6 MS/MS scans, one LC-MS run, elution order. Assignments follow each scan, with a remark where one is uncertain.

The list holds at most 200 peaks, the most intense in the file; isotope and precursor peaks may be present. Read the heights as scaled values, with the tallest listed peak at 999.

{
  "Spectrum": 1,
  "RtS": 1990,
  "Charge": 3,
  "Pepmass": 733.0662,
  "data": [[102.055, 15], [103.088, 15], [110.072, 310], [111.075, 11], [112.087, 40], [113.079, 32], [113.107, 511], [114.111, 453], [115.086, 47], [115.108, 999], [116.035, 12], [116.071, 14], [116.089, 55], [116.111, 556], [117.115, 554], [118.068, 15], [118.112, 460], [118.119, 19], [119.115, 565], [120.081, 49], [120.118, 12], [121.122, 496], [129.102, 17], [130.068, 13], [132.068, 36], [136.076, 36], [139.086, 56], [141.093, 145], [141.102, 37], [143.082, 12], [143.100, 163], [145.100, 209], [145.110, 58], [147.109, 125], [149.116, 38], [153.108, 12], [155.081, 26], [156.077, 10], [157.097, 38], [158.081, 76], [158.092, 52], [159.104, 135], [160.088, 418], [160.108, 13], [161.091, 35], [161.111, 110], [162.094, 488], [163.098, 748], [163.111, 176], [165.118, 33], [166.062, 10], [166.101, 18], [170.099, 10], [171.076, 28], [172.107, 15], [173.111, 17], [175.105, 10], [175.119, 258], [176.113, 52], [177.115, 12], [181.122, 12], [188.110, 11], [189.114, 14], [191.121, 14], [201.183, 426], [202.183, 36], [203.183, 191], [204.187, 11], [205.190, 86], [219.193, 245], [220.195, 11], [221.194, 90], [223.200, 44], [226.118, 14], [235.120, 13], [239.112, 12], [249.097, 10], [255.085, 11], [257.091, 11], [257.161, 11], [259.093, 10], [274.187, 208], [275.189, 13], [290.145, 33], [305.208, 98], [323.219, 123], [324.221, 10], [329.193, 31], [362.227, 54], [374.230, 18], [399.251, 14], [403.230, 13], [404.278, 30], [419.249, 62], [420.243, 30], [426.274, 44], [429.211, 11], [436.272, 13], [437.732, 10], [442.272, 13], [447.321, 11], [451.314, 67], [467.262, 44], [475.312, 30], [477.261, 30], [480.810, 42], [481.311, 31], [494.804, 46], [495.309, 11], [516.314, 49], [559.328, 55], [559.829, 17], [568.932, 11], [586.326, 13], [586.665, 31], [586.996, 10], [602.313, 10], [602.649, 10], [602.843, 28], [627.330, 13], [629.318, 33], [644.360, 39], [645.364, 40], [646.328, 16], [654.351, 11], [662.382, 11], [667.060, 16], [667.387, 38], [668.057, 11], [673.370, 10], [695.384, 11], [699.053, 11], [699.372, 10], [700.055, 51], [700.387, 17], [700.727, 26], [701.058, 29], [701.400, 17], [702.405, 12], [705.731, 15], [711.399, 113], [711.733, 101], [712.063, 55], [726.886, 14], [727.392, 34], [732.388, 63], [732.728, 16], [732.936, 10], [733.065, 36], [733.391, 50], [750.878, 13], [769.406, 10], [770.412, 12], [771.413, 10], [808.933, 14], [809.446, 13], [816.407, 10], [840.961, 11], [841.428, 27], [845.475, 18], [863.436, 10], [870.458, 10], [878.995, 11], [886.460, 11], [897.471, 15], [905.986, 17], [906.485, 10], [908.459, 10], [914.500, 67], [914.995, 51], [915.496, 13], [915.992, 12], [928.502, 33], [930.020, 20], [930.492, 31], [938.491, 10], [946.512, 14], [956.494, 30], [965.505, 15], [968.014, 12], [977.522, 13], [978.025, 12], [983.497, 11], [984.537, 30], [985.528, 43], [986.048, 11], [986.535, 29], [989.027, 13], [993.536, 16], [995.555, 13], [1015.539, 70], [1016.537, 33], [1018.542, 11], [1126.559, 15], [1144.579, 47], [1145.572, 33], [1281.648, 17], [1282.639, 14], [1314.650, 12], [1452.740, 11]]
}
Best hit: (+304.21)-NK(+304.21)HESM(+15.99)ISELEVR with an M+1 precursor
Match confidence: high
Close rivals: nothing close
Formula: C79[13C]14H158N26[15N]2O30S
Matched peaks:
175.119 → y1+
274.187 → y2+
403.230 → y3+
516.314 → y4+
645.364 → y5+
845.475 → y7+
419.249 → b1+
426.274 → b2++
494.804 → b3++
559.328 → b4++
602.843 → b5++
897.471 → b10++
158.092 → y1-NH3+
257.161 → y2-NH3+
627.330 → y5-H2O+
928.502 → y8-CH4SO+
1015.539 → y9-CH4SO+
1144.579 → y10-CH4SO+
711.399 → precursor-CH4SO+++
732.728 → precursor+++
102.055 → E immonium
110.072 → H immonium
112.087 → R-NH3 immonium
305.208 → tag ion
113.107 → reporter ion
114.111 → reporter ion
115.108 → reporter ion
116.111 → reporter ion
117.115 → reporter ion
118.112 → reporter ion
118.119 → reporter ion
119.115 → reporter ion
120.118 → reporter ion
121.122 → reporter ion
111.075 → H immonium M+1
275.189 → y2+ M+1
495.309 → b3++ M+1
559.829 → b4++ M+1
711.733 → precursor-CH4SO+++ M+1
712.063 → precursor-CH4SO+++ M+2
733.065 → precursor+++ M+1
1016.537 → y9-CH4SO+ M+1
1145.572 → y10-CH4SO+ M+1

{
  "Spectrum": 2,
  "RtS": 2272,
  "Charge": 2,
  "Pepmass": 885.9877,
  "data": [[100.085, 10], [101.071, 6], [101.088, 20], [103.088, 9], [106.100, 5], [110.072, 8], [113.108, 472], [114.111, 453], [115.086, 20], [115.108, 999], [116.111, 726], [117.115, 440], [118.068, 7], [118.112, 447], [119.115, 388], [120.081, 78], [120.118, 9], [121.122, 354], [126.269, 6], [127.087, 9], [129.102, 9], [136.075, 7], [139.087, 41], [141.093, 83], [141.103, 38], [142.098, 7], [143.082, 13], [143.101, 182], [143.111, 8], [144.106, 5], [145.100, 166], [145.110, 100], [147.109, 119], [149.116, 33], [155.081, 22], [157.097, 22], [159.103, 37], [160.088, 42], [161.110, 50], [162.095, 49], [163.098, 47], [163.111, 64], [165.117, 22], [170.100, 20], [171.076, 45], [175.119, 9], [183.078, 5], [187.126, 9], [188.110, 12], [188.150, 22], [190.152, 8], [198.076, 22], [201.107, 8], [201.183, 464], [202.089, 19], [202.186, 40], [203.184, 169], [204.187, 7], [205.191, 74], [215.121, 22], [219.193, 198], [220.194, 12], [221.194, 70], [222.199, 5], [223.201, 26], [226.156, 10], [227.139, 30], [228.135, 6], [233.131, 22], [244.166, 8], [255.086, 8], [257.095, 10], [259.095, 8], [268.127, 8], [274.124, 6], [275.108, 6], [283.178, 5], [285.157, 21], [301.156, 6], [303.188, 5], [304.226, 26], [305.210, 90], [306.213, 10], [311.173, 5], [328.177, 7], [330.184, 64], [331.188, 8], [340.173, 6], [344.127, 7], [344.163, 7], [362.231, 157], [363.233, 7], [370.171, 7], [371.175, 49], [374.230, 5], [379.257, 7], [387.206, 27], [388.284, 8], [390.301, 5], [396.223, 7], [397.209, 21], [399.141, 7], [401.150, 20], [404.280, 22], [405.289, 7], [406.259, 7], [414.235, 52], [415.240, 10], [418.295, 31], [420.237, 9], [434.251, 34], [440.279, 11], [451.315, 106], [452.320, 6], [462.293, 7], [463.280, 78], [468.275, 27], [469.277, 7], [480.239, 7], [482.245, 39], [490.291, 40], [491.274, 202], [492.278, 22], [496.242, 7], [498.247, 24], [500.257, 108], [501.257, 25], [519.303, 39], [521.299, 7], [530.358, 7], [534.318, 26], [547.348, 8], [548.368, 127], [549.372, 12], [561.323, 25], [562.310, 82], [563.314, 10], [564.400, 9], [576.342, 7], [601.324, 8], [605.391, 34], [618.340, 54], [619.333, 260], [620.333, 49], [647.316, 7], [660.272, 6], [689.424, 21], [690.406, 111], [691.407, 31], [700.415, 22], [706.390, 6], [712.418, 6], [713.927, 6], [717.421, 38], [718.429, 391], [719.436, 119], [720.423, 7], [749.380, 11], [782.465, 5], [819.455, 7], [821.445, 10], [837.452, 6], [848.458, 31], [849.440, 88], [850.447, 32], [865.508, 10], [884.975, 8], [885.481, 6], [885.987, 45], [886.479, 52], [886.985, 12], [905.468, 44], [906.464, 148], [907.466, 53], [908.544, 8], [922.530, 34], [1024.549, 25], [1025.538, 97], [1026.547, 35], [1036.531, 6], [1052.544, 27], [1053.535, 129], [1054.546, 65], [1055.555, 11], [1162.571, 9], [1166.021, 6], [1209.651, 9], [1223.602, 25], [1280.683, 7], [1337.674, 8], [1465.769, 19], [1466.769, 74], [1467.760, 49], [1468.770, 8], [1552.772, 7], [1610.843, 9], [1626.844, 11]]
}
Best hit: (+304.21)-GQ(+0.98)AGVMGFP(+15.99)GPK(+304.21)
Match confidence: very high
Close rivals: nothing close
Formula: C65[13C]14H127N19[15N]2O22S
Matched peaks:
451.315 → y1+
548.368 → y2+
605.391 → y3+
718.429 → y4+
865.508 → y5+
922.530 → y6+
1209.651 → y9+
1280.683 → y10+
362.231 → b1+
491.274 → b2+
562.310 → b3+
619.333 → b4+
849.440 → b6+
906.464 → b7+
1053.535 → b8+
1223.602 → b10+
530.358 → y2-H2O+
1036.531 → y7-NH3+
601.324 → b4-H2O+
463.280 → a2+
534.318 → a3+
821.445 → a6+
1025.538 → a8+
885.987 → precursor++
228.135 → AGV internal
268.127 → P(+15.99)GP internal
305.210 → tag ion
113.108 → reporter ion
114.111 → reporter ion
115.108 → reporter ion
116.111 → reporter ion
117.115 → reporter ion
118.112 → reporter ion
119.115 → reporter ion
120.118 → reporter ion
121.122 → reporter ion
306.213 → tag ion M+1
363.233 → b1+ M+1
452.320 → y1+ M+1
492.278 → b2+ M+1
549.372 → y2+ M+1
563.314 → b3+ M+1
620.333 → b4+ M+1
719.436 → y4+ M+1
850.447 → b6+ M+1
907.466 → b7+ M+1
1026.547 → a8+ M+1
1054.546 → b8+ M+1
1055.555 → b8+ M+2

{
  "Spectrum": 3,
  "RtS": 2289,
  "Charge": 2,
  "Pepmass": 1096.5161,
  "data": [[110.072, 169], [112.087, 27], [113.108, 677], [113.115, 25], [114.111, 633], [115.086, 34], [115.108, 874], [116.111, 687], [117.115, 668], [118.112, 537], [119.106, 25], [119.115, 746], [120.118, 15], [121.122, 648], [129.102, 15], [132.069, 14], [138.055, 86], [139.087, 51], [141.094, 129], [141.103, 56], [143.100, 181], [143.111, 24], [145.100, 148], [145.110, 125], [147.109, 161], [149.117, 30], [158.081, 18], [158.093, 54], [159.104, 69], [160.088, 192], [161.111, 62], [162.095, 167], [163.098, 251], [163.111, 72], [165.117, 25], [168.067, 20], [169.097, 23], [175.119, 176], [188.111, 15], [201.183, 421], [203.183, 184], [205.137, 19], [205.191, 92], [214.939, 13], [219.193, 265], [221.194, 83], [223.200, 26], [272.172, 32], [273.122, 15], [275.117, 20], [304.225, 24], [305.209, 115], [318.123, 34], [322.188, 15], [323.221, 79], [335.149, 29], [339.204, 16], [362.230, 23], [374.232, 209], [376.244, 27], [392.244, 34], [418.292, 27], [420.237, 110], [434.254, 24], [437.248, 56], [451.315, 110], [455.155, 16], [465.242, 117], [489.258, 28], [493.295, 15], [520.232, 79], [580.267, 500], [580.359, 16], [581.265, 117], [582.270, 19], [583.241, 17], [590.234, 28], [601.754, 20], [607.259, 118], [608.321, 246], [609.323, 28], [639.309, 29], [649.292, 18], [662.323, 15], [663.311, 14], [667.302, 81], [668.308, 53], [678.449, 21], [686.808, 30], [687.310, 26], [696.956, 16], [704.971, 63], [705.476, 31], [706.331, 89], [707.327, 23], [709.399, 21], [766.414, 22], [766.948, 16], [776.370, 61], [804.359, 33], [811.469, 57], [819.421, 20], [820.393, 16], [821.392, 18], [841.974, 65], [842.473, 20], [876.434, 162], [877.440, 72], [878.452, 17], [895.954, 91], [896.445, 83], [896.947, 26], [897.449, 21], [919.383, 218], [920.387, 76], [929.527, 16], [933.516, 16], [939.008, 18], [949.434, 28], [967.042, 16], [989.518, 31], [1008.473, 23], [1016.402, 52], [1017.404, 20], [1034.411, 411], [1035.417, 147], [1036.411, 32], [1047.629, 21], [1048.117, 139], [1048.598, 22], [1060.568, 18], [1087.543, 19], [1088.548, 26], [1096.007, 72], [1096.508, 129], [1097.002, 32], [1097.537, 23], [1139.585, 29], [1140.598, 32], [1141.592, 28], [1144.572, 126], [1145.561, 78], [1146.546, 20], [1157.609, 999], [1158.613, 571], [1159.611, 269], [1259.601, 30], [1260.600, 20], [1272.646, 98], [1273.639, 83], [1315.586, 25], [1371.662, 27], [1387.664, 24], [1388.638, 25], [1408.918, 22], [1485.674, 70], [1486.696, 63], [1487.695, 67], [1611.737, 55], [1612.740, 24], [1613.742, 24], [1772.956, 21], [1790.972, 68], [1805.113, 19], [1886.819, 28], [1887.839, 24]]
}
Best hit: (+304.21)-C(+57.02)DSHDDPALGLVSGQC(+57.02)R with an M+1 precursor
Match confidence: very high
Close rivals: nothing close
Formula: C81[13C]7H143N28[15N]O32S2
Matched peaks:
175.119 → y1+
335.149 → y2+
520.232 → y4+
607.259 → y5+
706.331 → y6+
819.421 → y7+
876.434 → y8+
989.518 → y9+
1060.568 → y10+
1157.609 → y11+
1272.646 → y12+
1387.664 → y13+
1611.737 → y15+
465.242 → b1+
580.267 → b2+
667.302 → b3+
804.359 → b4+
919.383 → b5+
1034.411 → b6+
601.754 → b8++
1315.586 → b9+
686.808 → b10++
1485.674 → b11+
158.093 → y1-NH3+
318.123 → y2-NH3+
590.234 → y5-NH3+
1139.585 → y11-H2O+
649.292 → b3-H2O+
1016.402 → b6-H2O+
437.248 → a1+
639.309 → a3+
776.370 → a4+
1096.007 → precursor++
141.103 → PA-CO internal
169.097 → PA internal
339.204 → PALG internal
455.155 → DSHD internal
110.072 → H immonium
112.087 → R-NH3 immonium
305.209 → tag ion
113.108 → reporter ion
113.115 → reporter ion
114.111 → reporter ion
115.108 → reporter ion
116.111 → reporter ion
117.115 → reporter ion
118.112 → reporter ion
119.106 → reporter ion
119.115 → reporter ion
120.118 → reporter ion
121.122 → reporter ion
581.265 → b2+ M+1
582.270 → b2+ M+2
668.308 → b3+ M+1
687.310 → b10++ M+1
877.440 → y8+ M+1
920.387 → b5+ M+1
1017.404 → b6-H2O+ M+1
1035.417 → b6+ M+1
1096.508 → precursor++ M+1
1097.002 → precursor++ M+2
1140.598 → y11-H2O+ M+1
1141.592 → y11-H2O+ M+2
1158.613 → y11+ M+1
1159.611 → y11+ M+2
1273.639 → y12+ M+1
1612.740 → y15+ M+1
1613.742 → y15+ M+2

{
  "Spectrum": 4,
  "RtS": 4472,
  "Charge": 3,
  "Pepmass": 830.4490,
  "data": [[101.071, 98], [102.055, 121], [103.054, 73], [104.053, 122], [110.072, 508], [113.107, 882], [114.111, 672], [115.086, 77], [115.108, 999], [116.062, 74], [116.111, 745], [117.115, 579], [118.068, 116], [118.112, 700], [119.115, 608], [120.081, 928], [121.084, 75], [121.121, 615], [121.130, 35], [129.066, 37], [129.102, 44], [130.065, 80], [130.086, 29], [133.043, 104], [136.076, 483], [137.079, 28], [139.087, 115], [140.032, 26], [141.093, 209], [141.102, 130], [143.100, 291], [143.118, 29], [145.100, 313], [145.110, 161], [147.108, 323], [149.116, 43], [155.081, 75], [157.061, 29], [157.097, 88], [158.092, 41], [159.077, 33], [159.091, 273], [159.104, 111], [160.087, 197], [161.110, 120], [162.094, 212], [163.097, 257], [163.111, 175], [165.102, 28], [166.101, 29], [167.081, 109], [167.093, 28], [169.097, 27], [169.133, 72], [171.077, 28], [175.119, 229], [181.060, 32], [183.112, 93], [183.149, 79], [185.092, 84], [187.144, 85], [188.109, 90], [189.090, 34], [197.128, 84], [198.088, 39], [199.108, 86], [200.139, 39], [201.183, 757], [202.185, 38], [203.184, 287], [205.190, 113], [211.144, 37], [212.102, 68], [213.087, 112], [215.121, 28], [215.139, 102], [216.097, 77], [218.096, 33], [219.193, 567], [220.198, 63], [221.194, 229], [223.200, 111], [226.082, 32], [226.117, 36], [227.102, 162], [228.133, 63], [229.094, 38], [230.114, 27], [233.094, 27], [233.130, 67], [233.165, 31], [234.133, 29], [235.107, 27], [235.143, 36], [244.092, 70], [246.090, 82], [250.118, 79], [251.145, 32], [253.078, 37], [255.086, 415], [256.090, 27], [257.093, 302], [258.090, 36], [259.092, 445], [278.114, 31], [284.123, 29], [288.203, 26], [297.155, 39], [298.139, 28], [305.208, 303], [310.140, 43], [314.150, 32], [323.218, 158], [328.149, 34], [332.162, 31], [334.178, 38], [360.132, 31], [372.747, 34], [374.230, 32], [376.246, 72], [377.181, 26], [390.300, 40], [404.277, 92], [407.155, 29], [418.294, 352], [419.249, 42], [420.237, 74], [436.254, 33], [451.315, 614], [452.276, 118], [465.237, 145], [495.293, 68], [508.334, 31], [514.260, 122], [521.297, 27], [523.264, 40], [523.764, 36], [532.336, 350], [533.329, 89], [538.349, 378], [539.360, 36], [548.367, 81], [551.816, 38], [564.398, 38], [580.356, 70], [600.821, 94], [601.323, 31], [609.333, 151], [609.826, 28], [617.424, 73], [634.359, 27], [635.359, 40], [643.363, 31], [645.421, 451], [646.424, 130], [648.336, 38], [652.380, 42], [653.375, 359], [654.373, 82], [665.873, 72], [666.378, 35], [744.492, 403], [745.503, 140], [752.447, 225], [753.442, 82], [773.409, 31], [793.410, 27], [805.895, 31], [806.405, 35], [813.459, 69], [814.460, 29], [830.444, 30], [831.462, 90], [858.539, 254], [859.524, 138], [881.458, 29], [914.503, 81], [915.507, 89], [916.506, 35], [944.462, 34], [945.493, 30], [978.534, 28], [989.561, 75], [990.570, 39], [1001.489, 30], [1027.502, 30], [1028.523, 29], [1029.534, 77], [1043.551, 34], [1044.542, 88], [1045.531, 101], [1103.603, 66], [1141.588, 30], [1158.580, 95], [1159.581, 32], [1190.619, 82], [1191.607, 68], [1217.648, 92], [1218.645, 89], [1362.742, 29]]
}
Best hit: (+304.21)-LNLVNMNNIENYVDSK(+304.21) with an M+1 precursor
Match confidence: very high
Close rivals: nothing close
Formula: C94[13C]14H178N28[15N]2O34S
Matched peaks:
451.315 → y1+
538.349 → y2+
653.375 → y3+
752.447 → y4+
915.507 → y5+
1029.534 → y6+
1158.580 → y7+
418.294 → b1+
532.336 → b2+
645.421 → b3+
744.492 → b4+
858.539 → b5+
989.561 → b6+
1103.603 → b7+
1217.648 → b8+
635.359 → y3-H2O+
1027.502 → y15-NH3++
390.300 → a1+
617.424 → a3+
360.132 → NMN internal
377.181 → NYV internal
407.155 → ENY internal
102.055 → E immonium
104.053 → M immonium
136.076 → Y immonium
305.208 → tag ion
113.107 → reporter ion
114.111 → reporter ion
115.108 → reporter ion
116.111 → reporter ion
117.115 → reporter ion
118.112 → reporter ion
119.115 → reporter ion
121.121 → reporter ion
137.079 → Y immonium M+1
646.424 → b3+ M+1
654.373 → y3+ M+1
916.506 → y5+ M+1
990.570 → b6+ M+1
1159.581 → y7+ M+1
1218.645 → b8+ M+1

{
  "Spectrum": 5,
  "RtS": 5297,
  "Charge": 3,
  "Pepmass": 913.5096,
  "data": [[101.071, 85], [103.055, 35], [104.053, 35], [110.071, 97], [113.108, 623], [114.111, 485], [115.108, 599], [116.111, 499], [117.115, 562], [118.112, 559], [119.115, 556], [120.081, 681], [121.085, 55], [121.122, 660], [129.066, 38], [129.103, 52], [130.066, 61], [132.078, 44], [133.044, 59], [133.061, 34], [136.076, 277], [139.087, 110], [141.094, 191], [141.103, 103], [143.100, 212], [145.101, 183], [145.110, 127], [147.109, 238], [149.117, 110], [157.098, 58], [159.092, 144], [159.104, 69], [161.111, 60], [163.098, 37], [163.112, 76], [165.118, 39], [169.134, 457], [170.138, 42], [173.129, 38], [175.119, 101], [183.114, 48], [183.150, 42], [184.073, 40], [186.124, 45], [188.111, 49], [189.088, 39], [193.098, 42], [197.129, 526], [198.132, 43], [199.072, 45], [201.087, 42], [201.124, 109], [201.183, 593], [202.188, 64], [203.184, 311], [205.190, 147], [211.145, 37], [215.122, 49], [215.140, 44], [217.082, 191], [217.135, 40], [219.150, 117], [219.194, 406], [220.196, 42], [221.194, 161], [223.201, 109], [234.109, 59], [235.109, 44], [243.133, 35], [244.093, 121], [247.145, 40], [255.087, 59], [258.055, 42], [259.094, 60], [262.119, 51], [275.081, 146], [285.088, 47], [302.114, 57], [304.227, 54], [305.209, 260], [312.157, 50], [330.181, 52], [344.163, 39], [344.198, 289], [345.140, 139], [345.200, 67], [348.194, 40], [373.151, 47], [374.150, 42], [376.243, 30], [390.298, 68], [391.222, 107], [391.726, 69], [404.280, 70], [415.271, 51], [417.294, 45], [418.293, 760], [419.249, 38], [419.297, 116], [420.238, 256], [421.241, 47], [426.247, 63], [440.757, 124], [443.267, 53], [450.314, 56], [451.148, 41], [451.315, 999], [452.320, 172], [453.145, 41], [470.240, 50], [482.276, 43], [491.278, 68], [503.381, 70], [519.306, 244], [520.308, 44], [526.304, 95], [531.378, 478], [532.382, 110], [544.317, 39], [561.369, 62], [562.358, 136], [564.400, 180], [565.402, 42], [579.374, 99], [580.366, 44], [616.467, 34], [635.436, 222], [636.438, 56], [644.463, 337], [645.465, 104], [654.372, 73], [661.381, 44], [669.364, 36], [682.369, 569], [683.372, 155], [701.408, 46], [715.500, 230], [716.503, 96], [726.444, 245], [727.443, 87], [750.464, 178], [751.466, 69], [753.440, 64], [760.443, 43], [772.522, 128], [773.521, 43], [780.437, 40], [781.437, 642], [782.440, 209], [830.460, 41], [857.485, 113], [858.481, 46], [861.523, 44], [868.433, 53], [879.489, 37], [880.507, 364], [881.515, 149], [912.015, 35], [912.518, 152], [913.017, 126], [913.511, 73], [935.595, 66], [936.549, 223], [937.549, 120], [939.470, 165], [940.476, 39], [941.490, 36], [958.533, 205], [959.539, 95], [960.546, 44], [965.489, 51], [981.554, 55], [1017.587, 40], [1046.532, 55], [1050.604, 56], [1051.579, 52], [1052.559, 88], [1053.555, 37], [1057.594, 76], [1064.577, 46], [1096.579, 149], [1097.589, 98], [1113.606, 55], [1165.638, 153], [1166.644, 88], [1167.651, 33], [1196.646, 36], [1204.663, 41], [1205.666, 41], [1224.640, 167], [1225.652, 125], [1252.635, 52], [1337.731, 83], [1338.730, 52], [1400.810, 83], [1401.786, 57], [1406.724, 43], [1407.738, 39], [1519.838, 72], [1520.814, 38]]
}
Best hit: (+304.21)-DVYVVTDQIPVFVTMFQK(+304.21) with an M+1 precursor
Match confidence: very high
Close rivals: nothing close
Formula: C114[13C]14H201N27[15N]2O34S
Matched peaks:
451.315 → y1+
579.374 → y2+
726.444 → y3+
857.485 → y4+
958.533 → y5+
1057.594 → y6+
1204.663 → y7+
420.238 → b1+
519.306 → b2+
682.369 → b3+
781.437 → b4+
880.507 → b5+
981.554 → b6+
1096.579 → b7+
1224.640 → b8+
1337.731 → b9+
561.369 → y2-H2O+
654.372 → a3+
753.440 → a4+
1196.646 → a8+
330.181 → FVT-H2O internal
344.198 → PVF internal
345.140 → TDQ internal
348.194 → FVT internal
443.267 → PVFV internal
101.071 → Q immonium
104.053 → M immonium
136.076 → Y immonium
305.209 → tag ion
113.108 → reporter ion
114.111 → reporter ion
115.108 → reporter ion
116.111 → reporter ion
117.115 → reporter ion
118.112 → reporter ion
119.115 → reporter ion
121.122 → reporter ion
345.200 → PVF internal M+1
421.241 → b1+ M+1
452.320 → y1+ M+1
520.308 → b2+ M+1
683.372 → b3+ M+1
727.443 → y3+ M+1
782.440 → b4+ M+1
858.481 → y4+ M+1
881.515 → b5+ M+1
959.539 → y5+ M+1
960.546 → y5+ M+2
1097.589 → b7+ M+1
1205.666 → y7+ M+1
1225.652 → b8+ M+1
1338.730 → b9+ M+1

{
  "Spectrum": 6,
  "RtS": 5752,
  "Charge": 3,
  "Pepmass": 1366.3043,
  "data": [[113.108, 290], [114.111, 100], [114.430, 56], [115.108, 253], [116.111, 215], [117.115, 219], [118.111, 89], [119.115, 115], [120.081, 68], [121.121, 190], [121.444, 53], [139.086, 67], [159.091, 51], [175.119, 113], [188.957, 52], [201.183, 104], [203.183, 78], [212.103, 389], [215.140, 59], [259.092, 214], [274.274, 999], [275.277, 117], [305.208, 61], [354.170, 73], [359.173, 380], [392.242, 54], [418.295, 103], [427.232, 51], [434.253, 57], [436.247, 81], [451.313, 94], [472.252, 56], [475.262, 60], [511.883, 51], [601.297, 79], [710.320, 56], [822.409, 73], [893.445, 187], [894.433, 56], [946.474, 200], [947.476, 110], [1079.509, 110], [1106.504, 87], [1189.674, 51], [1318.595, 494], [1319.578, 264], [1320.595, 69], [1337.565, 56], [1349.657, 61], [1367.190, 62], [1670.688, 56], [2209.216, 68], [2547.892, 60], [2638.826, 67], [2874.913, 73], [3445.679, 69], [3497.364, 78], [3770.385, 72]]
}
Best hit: (+304.21)-TQC(+57.02)QAWEELEDQLPNFLEELPDC(+57.02)PC(+57.02)TLTQAR with an M+1 precursor
Match confidence: moderate
Close rivals: (+304.21)-TQC(+57.02)QAWEELEDQLPN(+0.98)FLEELPDC(+57.02)PC(+57.02)TLTQAR (very low)
The 1 Da shift has two readings: isotope or deamidation.
Matched peaks (top candidate):
175.119 → y1+
475.262 → y4+
946.474 → y8+
1106.504 → y9+
1318.595 → y11+
822.409 → b4+
893.445 → b5+
1079.509 → b6+
359.173 → PNF internal
472.252 → LPNF internal
601.297 → PNFLE internal
159.091 → W immonium
113.108 → reporter ion
114.111 → reporter ion
115.108 → reporter ion
116.111 → reporter ion
117.115 → reporter ion
118.111 → reporter ion
119.115 → reporter ion
121.121 → reporter ion
947.476 → y8+ M+1

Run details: Sample species: Homo sapiens. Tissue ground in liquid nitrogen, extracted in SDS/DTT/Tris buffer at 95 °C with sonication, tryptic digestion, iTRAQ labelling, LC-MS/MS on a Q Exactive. Sample details: material: uterosacral ligament connective tissue. Peptides were generated by digestion with trypsin. Acquisition instrument: Q Exactive.